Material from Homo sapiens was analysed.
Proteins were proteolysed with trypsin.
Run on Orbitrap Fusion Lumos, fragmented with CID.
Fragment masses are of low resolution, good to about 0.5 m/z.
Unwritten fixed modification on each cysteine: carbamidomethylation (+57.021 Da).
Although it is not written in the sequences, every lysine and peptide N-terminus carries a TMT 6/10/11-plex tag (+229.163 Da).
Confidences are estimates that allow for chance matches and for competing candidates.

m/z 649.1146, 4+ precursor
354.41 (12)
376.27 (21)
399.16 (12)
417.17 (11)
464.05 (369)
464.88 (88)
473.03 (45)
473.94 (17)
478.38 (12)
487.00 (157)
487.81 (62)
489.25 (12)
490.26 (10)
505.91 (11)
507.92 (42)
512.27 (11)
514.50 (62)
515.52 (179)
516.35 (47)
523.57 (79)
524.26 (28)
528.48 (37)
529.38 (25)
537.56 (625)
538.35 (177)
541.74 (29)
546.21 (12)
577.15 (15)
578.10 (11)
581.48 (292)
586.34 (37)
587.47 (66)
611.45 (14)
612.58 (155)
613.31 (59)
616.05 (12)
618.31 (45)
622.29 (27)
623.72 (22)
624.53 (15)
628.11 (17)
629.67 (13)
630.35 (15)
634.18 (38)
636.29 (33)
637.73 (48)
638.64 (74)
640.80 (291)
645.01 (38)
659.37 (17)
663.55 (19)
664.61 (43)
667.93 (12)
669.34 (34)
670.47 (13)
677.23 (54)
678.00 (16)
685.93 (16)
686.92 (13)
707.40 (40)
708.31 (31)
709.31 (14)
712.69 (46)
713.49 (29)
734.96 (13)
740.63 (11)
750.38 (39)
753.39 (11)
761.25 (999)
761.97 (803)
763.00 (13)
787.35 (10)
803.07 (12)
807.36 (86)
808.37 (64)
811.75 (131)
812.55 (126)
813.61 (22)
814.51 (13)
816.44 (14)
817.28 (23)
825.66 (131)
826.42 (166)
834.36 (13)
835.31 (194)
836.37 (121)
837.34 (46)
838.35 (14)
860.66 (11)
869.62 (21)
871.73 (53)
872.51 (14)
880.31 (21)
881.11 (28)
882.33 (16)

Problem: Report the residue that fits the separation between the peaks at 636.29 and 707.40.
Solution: Observed difference: 71.11. Matching residue: alanine (A). Residue mass: 71.04.

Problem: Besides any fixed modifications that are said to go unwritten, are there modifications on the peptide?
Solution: No, nothing to report.

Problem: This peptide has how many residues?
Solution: A total of 19 residues.

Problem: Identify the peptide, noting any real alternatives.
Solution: VCFAQHTPSLPAESPRPLK - confident

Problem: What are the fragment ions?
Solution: [(761.25, "y12++"), (537.56, "b7++"), (464.05, "y6++"), (835.31, "b5"), (487.00, "b6++"), (612.58, "y9++"), (811.75, "y13++"), (825.66, "b13-H2O++"), (836.37, "b5 isotope"), (807.36, "a5"), (707.40, "b4"), (586.34, "y3"), (636.29, "b3"), (376.27, "y1")]

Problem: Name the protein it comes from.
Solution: H(+)/Cl(-) exchange transporter 3 (CLCN3, P51790), residues 732 to 750.

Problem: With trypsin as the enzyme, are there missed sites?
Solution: No site was missed.

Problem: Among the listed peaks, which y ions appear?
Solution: y1, y3, y6, y9, y12 and y13.